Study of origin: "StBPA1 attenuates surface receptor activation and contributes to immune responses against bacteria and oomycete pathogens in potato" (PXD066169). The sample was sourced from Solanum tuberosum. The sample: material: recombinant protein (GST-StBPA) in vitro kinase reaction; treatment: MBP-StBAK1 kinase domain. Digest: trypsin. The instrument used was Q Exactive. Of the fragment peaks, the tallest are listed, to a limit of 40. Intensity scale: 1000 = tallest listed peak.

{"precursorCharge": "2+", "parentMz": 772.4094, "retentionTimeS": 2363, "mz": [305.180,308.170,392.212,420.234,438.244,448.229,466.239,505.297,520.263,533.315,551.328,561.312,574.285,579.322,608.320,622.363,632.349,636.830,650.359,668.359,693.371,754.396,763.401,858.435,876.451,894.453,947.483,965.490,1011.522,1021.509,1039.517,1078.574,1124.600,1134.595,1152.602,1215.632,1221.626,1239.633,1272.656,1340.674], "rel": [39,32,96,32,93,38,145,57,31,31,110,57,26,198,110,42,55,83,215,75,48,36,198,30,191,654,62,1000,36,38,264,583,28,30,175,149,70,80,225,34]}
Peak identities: 305.180 y3, 392.212 y4, 505.297 y5, 668.359 y6, 894.453 y8, 965.490 y9, 1078.574 y10, 1215.632 y11, 608.320 y11++, 1272.656 y12, 636.830 y12++, 693.371 y13++, 466.239 b5, 579.322 b6, 650.359 b7, 876.451 b9, 1039.517 b10, 520.263 b10++, 1152.602 b11, 1239.633 b12, 1340.674 b13, 947.483 y9-H2O, 448.229 b5-H2O, 561.312 b6-H2O, 632.349 b7-H2O, 858.435 b9-H2O, 1021.509 b10-H2O, 1134.595 b11-H2O, 1221.626 b12-H2O, 438.244 a5, 551.328 a6, 622.363 a7, 1011.522 a10, 1124.600 a11, 763.401 parent-H2O++, 308.170 int. IGH
What it could be:
#1 GTIGHIAPEYLSTGK, probability 0.99
Mods: none; Mass error: +0.0 ppm; Share of listed intensity explained: 98%; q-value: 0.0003